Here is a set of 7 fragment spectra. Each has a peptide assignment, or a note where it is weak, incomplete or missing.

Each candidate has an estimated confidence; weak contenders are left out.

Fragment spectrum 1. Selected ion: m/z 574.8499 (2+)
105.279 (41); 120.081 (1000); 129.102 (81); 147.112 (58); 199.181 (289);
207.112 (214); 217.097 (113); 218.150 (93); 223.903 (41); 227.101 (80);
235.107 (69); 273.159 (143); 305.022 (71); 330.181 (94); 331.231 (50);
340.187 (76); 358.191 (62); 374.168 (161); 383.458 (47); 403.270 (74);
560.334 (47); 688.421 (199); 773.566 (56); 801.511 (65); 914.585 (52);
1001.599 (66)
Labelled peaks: y1 = 147.112 | y2 = 218.150 | y3 = 331.231 | y6 = 688.421 | y7 = 801.511 | y8 = 914.585 | b2 = 235.107 | y1-H2O = 129.102 | b2-H2O = 217.097 | b3-H2O = 330.181 | a2 = 207.112 | imm. F = 120.081
Possible peptides:
- FSLLLTE[Methyl]IAK: high, 85%
Formula: C55H93N11O15; Backbone bonds with an ion: 6 of 9; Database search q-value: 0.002; Observed mass: 1147.685 Da

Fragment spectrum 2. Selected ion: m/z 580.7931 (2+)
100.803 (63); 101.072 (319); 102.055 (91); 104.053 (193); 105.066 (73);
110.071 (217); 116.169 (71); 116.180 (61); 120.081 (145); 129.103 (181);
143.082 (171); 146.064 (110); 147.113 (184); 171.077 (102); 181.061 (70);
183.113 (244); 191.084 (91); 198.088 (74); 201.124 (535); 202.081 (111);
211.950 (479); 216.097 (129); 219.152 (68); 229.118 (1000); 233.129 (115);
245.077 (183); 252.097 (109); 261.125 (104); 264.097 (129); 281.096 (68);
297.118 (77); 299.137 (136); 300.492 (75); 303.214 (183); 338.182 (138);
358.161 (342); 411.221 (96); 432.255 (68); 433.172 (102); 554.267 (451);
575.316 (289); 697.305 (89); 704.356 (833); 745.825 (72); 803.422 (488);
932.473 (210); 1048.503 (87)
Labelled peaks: y1 = 147.113 | y2 = 303.214 | y3 = 432.255 | y4 = 575.316 | y5 = 704.356 | y6 = 803.422 | y7 = 932.473 | b2 = 229.118 | b3 = 358.161 | y1-H2O = 129.103 | a2 = 201.124 | internal-DE = 245.077 | imm. E = 102.055
Possible peptides:
- LDEVEE[Methyl]ERK: moderate, 80%
- LDEVEEE[Methyl]RK: very low, 10%
The doubt is over which residue is modified.
Observed mass: 1159.572 Da

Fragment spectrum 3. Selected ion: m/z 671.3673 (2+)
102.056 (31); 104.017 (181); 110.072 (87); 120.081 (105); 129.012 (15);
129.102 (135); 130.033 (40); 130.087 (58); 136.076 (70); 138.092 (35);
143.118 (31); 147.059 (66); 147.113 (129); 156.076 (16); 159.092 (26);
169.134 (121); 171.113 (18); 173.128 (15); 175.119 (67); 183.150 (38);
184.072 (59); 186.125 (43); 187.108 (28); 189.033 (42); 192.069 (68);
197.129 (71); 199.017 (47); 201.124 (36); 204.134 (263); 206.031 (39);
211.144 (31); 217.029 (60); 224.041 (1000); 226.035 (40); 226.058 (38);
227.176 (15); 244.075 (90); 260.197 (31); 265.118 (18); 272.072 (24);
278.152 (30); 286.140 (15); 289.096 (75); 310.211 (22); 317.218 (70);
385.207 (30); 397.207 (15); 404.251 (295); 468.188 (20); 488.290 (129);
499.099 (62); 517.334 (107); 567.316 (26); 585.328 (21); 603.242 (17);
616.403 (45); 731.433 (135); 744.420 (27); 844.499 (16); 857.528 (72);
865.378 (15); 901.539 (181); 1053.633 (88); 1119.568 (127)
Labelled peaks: y1 = 147.113 | y2 = 278.152 | y4 = 488.290 | y9 = 1053.633 | b2 = 289.096 | y1-H2O = 129.102 | y1-NH3 = 130.087 | b2-NH3 = 272.072 | b4-NH3 = 468.188 | a1 = 147.059
Possible peptides:
- C[+71.0371]NPVLLE[+14.0157]PIMK: low, 40%
Observed mass: 1340.720 Da

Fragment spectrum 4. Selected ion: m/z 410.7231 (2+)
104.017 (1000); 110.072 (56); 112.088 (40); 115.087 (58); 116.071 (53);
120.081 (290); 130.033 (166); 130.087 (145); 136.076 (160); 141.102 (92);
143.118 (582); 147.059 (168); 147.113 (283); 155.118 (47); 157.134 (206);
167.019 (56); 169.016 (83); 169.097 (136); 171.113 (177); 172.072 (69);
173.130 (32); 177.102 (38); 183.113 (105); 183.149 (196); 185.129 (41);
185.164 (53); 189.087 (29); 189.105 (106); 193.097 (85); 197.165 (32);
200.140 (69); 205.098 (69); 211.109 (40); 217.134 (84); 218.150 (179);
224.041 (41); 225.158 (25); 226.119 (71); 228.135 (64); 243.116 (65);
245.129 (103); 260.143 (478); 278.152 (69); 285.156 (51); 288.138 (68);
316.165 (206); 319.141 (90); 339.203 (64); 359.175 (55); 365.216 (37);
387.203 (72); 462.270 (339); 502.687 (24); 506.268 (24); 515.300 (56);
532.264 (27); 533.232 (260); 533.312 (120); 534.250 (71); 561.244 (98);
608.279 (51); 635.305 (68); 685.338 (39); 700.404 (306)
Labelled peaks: y1 = 147.113 | y2 = 218.150 | y3 = 365.216 | y4 = 462.270 | y5 = 533.312 | b2 = 288.138 | b3 = 359.175 | y1-NH3 = 130.087 | y2-H2O = 200.140 | a1 = 147.059 | a2 = 260.143 | internal-APF = 316.165 | internal-APFA = 387.203 | imm. F = 120.081
Possible peptides:
- C[+71.0371]LAPFAK: moderate, 75%
Observed mass: 819.432 Da

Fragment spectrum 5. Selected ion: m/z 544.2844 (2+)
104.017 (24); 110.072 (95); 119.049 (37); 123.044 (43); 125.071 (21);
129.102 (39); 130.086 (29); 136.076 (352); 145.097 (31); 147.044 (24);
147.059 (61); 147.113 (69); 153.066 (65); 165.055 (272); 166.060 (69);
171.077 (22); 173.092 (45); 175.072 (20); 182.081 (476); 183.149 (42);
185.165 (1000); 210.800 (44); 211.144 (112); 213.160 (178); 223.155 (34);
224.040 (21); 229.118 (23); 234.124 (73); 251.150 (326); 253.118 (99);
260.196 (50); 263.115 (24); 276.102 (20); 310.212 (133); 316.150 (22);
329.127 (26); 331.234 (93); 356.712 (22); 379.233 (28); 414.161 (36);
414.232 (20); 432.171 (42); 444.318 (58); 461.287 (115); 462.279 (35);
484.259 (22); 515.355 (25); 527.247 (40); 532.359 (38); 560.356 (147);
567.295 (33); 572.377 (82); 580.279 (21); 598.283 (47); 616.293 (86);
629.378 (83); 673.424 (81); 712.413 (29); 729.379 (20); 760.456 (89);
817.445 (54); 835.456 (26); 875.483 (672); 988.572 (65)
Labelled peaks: y1 = 182.081 | y2 = 253.118 | b2 = 251.150 | b4 = 461.287 | b5 = 560.356 | b7 = 835.456 | b7-H2O = 817.445 | a2 = 223.155 | a5 = 532.359 | internal-PLV = 310.212 | internal-PLVC[+71.0371] = 484.259 | imm. H = 110.072 | imm. Y = 136.076
Possible peptides:
- LHPLVC[+71.0371]TAY: moderate, 80%
Observed mass: 1086.554 Da

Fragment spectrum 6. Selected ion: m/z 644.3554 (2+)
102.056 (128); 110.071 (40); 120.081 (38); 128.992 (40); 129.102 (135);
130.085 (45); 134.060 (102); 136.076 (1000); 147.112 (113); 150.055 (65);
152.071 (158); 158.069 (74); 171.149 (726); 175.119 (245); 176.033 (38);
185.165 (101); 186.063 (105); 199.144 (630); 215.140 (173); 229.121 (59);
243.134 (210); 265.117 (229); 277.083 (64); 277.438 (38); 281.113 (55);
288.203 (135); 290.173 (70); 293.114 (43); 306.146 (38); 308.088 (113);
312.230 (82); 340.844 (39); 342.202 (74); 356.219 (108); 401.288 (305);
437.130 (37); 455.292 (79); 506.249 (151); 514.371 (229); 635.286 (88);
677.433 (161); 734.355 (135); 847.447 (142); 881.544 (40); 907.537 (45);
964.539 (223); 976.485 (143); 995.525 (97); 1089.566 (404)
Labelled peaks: y1 = 147.112 | y2 = 290.173 | y4 = 506.249 | y5 = 635.286 | y6 = 734.355 | y7 = 847.447 | y8 = 976.485 | y9 = 1089.566 | b2 = 199.144 | b3 = 312.230 | y1-H2O = 129.102 | y1-NH3 = 130.085 | a2 = 171.149 | internal-VIE = 342.202 | internal-IEL = 356.219 | imm. E = 102.056
Possible peptides:
- VVIELVESEE[Methyl]K: high, 85%
Formula: C57H98N12O21; Backbone bonds with an ion: 8 of 10; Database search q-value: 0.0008; Observed mass: 1286.696 Da

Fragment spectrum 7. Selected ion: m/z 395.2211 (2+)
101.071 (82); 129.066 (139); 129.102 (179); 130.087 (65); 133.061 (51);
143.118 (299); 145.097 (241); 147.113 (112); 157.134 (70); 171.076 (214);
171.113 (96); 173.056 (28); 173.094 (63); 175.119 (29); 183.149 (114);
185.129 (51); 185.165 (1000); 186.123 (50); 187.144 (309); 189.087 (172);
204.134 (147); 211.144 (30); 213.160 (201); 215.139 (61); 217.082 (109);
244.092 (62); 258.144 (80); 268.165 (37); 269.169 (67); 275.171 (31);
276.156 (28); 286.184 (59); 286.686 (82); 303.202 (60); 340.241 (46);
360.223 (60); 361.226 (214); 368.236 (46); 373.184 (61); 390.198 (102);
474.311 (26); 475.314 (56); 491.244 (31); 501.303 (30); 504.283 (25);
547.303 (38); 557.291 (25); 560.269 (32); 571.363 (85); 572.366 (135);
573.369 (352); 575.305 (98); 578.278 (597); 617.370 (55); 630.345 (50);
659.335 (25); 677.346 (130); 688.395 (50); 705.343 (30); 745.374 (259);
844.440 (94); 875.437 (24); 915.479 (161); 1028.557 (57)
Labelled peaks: y1 = 147.113 | y2 = 204.134 | y3 = 303.202 | y5 = 575.305 | y6 = 688.395 | b2 = 215.139 | y1-H2O = 129.102 | y1-NH3 = 130.087 | y2-H2O = 186.123 | y5-H2O = 557.291 | a2 = 187.144
Possible peptides:
- TLEE[Methyl]VGK: very low, 20%
- TLE[Methyl]EVGK: very low, 20%
The doubt is over which residue is modified.
Observed mass: 788.428 Da

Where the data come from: The sample derives from Bacillus subtilis subsp. subtilis str. 168. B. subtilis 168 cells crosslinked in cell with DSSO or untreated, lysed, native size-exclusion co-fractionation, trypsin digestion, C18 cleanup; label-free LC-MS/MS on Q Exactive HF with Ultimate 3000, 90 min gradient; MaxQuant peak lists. enzyme=trypsin.